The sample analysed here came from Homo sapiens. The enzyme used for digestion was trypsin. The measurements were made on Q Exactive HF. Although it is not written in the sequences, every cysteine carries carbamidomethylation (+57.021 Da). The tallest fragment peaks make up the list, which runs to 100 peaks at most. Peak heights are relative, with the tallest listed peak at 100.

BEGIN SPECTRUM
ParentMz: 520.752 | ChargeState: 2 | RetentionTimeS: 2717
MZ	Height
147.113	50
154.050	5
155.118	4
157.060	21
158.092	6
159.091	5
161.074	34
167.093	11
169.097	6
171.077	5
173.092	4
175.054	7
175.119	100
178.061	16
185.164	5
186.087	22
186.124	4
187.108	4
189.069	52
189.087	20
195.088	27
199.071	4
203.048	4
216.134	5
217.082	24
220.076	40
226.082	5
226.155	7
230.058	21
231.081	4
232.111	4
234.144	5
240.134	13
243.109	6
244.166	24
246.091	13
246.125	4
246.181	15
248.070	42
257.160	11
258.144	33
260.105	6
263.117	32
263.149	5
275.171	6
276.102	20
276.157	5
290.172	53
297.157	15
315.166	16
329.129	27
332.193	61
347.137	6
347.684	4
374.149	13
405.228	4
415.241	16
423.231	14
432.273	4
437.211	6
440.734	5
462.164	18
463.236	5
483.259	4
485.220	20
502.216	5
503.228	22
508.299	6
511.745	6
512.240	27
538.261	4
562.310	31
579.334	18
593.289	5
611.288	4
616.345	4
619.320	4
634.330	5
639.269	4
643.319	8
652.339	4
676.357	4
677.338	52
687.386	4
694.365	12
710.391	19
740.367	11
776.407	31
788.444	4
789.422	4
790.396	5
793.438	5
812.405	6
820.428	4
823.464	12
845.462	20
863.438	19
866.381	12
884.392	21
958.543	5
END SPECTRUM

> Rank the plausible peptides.
CSVDFTRR
Probability correct: 99%

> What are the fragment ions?
175.119 = y1 | 432.273 = y3 | 579.334 = y4 | 290.172 = y4^2 | 694.365 = y5 | 347.684 = y5^2 | 793.438 = y6 | 440.734 = y7^2 | 248.070 = b2 | 347.137 = b3 | 462.164 = b4 | 866.381 = b7 | 158.092 = y1-17 | 415.241 = y3-17 | 562.310 = y4-17 | 676.357 = y5-18 | 677.338 = y5-17 | 776.407 = y6-17 | 863.438 = y7-17 | 230.058 = b2-18 | 329.129 = b3-18 | 220.076 = a2 | 511.745 = precursor-18^2 | 512.240 = precursor-17^2